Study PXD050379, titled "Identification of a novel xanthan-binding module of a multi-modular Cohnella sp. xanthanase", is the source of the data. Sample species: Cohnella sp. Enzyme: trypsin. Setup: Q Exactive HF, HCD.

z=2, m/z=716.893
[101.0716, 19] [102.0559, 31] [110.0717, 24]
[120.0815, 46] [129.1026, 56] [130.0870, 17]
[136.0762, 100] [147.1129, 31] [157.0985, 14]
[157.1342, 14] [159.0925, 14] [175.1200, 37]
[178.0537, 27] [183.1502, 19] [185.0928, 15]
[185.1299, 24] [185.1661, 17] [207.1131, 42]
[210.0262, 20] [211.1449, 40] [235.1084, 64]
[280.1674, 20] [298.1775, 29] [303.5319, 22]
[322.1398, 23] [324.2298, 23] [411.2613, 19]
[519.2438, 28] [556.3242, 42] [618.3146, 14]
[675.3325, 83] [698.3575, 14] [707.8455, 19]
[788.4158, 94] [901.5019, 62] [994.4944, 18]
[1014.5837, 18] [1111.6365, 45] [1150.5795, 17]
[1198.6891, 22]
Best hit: YASPLIIGVGEGEK
Chance of being right: 0.99
Runners-up: -
Modified residues: none
Elemental formula: C65H105N15O21
Calculated mass: 1431.7609 Da
Explained intensity: 73%
Bond coverage: 9 of 13
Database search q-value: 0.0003
Fragment ions: 102.0559 (Imm-E), 129.1026 (y1-H2O), 130.0870 (y1-NH3), 136.0762 (Imm-Y), 147.1129 (y1), 157.0985 (int GV), 183.1502 (int PL-CO), 185.0928 (int SP), 207.1131 (a2), 211.1449 (int PL), 235.1084 (b2), 280.1674 (int SPL-H2O), 298.1775 (int SPL), 322.1398 (b3), 324.2298 (int PLI), 411.2613 (int SPLI), 519.2438 (y5), 556.3242 (y11^2), 618.3146 (y6), 675.3325 (y7), 788.4158 (y8), 901.5019 (y9), 1014.5837 (y10), 1111.6365 (y11)